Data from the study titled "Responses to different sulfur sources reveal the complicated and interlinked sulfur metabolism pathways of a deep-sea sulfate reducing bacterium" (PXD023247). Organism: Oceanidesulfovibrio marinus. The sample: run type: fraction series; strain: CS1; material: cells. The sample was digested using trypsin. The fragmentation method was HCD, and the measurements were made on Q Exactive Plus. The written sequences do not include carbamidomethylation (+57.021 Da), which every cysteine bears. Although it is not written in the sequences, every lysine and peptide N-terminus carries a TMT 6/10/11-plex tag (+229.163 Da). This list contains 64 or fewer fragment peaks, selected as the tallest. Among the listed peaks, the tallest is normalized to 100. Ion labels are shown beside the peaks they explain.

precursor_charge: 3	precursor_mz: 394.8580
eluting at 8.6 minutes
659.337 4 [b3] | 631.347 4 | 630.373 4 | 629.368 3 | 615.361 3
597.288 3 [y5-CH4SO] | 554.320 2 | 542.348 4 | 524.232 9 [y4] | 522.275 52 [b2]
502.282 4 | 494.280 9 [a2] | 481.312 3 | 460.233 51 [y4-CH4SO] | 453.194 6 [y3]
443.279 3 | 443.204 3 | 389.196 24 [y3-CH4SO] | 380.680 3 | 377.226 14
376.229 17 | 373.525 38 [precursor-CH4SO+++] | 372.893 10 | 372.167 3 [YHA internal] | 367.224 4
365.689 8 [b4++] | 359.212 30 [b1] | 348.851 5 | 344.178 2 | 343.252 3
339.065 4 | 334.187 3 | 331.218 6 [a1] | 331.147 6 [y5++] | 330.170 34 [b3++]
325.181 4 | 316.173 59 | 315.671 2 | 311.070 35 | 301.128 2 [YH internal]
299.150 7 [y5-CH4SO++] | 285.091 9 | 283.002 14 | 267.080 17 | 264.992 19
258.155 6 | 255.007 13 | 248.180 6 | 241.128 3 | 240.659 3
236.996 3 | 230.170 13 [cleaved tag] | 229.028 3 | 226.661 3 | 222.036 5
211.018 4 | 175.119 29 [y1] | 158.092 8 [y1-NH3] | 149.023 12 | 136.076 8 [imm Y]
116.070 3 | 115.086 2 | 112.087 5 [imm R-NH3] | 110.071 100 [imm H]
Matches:
- EYHAM[+15.9949]MR, probability 0.65
- EYHAMM[+15.9949]R, probability 0.30
Same sequence; the site is what is uncertain.
Protein: C4-type zinc ribbon domain-containing protein (DQK91_07110, A0A6P1ZM74) | Protein positions: 92-98 | Precursor neutral mass: 1181.552 Da